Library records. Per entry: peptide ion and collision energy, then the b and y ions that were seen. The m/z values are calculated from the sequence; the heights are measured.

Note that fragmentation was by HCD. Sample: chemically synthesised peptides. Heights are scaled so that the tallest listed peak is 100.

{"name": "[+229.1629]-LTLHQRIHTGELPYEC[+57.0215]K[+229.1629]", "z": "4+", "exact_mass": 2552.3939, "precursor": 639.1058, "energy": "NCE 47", "mass": [268.66, 343.25, 347.73, 376.28, 410.25, 411.76, 443.94, 444.30, 462.94, 489.81, 536.31, 546.35, 557.39, 614.88, 665.35, 666.35, 693.91, 694.44, 758.43, 822.50, 828.41, 925.47], "abundance": [4, 37, 5, 100, 5, 4, 4, 41, 10, 42, 81, 11, 31, 15, 50, 17, 16, 17, 36, 5, 26, 10], "annotation": ["y2^2", "b1", "b4^2", "y1", "b8^3", "b5^2", "b9^3", "b2", "b10^3", "b6^2", "y2", "b7^2", "b3", "b8^2", "y3", "y14^3", "b10^2", "b4", "b11^2", "b5", "y4", "y5"]}

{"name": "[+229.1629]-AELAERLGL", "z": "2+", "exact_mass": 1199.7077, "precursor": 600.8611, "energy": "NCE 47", "mass": [132.10, 189.12, 301.21, 302.21, 430.25, 450.26, 450.76, 458.31, 543.33, 614.37, 658.39, 743.41, 771.47, 900.51], "abundance": [14, 18, 31, 7, 100, 11, 4, 23, 83, 68, 23, 31, 17, 6], "annotation": ["y1", "y2", "b1", "y3", "b2", "b6^2", "y8^2", "y4", "b3", "b4", "y6", "b5", "y7", "y8"]}

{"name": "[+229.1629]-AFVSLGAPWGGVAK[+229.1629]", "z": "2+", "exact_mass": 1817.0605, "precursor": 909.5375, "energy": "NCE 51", "mass": [301.21, 376.28, 447.31, 448.28, 546.38, 547.34, 603.40, 634.38, 660.42, 747.46, 804.48], "abundance": [100, 13, 10, 58, 2, 21, 2, 18, 4, 3, 6], "annotation": ["b1", "y1", "y2", "b2", "y3", "b3", "y4", "b4", "y5", "b5", "b6"]}

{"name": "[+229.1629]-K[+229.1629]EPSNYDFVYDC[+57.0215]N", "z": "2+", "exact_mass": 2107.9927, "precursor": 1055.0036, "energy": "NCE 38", "mass": [133.06, 293.09, 408.12, 587.43, 589.33, 646.85, 716.47, 720.38, 769.92, 908.96, 1014.60, 1292.69, 1439.76], "abundance": [4, 9, 2, 9, 5, 100, 10, 21, 5, 2, 3, 8, 2], "annotation": ["y1", "y2", "y3", "b1", "b6^2", "b7^2", "b2", "b8^2", "b9^2", "b11^2", "b5", "b7", "b8"]}

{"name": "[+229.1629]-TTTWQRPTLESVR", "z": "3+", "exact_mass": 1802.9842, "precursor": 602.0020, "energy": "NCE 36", "mass": [175.12, 361.22, 502.28, 533.31, 601.33, 603.35, 657.87, 704.39, 719.39, 722.39, 737.39, 765.91, 801.45, 815.44, 847.45], "abundance": [78, 22, 33, 39, 67, 11, 17, 11, 17, 50, 11, 61, 100, 28, 11], "annotation": ["y1", "y3", "b6^2", "b3", "b8^2", "y5", "b9^2", "y6", "b4", "b10^2", "y12^2", "b11^2", "y7", "b12^2", "b5"]}

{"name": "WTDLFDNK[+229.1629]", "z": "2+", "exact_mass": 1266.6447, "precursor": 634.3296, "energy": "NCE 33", "mass": [288.13, 376.28, 403.16, 490.32, 605.35, 752.41, 865.50, 980.53, 1081.57], "abundance": [18, 34, 48, 79, 92, 100, 27, 57, 19], "annotation": ["b2", "y1", "b3", "y2", "y3", "y4", "y5", "y6", "y7"]}